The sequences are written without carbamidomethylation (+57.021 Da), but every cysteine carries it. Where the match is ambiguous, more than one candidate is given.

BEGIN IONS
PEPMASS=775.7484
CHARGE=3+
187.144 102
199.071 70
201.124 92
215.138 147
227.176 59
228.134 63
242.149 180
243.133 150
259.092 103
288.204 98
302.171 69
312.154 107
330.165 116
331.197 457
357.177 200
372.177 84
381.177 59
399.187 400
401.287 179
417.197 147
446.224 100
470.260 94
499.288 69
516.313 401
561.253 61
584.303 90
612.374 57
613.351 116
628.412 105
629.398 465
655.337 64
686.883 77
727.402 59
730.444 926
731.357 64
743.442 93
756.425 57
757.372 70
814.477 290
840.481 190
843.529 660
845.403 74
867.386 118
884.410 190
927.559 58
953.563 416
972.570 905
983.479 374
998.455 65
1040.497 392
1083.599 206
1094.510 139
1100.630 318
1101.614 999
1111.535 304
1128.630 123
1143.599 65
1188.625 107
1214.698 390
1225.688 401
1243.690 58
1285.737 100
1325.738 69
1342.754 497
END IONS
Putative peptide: IQDINAN(deam)NVGALEELTLDILR - 0.50; or IQDINANN(deam)VGALEELTLDILR - 0.45
Species: Saccharomyces cerevisiae | Precursor neutral mass: 2324.223 Da
Explained peaks, taking the likeliest candidate:
* 187.14 = int. LT-CO
* 215.14 = int. LT
* 227.18 = int. IL
* 228.13 = int. IN
* 242.15 = b2
* 243.13 = int. LE
* 259.09 = int. EE
* 288.20 = y2
* 312.15 = int. TLD-H2O
* 330.17 = int. TLD
* 357.18 = b3
* 372.18 = int. LEE
* 401.29 = y3
* 470.26 = b4
* 499.29 = y4-NH3
* 516.31 = y4
* 584.30 = b5
* 612.37 = y5-NH3
* 629.40 = y5
* 655.34 = b6
* 730.44 = y6
* 843.53 = y7
* 867.39 = b8-NH3
* 884.41 = b8
* 972.57 = y8
* 983.48 = b9
* 1040.50 = b10
* 1083.60 = y9-H2O
* 1094.51 = b11-NH3
* 1101.61 = y9
* 1111.54 = b11
* 1214.70 = y10
* 1285.74 = y11
* 1325.74 = y12-NH3
* 1342.75 = y12

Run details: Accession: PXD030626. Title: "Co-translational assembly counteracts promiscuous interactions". The sample was prepared from Saccharomyces cerevisiae. Experimental condition: material: affinity pull-down eluate. Protein digestion was performed with trypsin. Measurements were performed with Orbitrap Fusion Lumos as the instrument. Charge deconvolution was applied to those fragments whose charge was readable.